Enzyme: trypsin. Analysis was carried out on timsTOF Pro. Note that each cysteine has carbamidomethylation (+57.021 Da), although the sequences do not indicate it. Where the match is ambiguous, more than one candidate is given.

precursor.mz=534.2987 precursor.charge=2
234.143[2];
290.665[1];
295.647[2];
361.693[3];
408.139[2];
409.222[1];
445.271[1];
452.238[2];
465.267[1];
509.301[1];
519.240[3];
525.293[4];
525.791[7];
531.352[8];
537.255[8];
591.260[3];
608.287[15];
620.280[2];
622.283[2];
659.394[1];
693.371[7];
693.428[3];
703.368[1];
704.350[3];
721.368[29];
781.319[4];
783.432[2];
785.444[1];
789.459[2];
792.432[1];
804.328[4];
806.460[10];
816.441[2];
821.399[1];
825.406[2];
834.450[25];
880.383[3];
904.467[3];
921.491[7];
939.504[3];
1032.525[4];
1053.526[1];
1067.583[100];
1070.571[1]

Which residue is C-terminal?
Lysine, symbol K.

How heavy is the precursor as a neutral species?
The value is 1066.583 Da, the product of (m/z − 1.00728) and 2.

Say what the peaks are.
y2 +SK (234.14), y5 +ALI (531.35), y7 +HD (783.43), b4 (537.26), b5 +A (608.29), b6 +L (721.37), b7 +I (834.45), b8 +S (921.49), b4-H2O (519.24), b5-NH3 (591.26), b5-H2O 2+ (295.65), b6-H2O (703.37), b6-NH3 (704.35), b7-H2O (816.44), b7-NH3 2+ (409.22), b8-NH3 (904.47), b8-H2O 2+ (452.24), a6 (693.37), a7 (806.46), precursor-H2O 2+ (525.29), precursor-NH3 2+ (525.79), precursor (1067.58)

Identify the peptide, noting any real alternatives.
1. QRHDALISK (0.99)

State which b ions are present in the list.
b4, b5, b6, b7 and b8.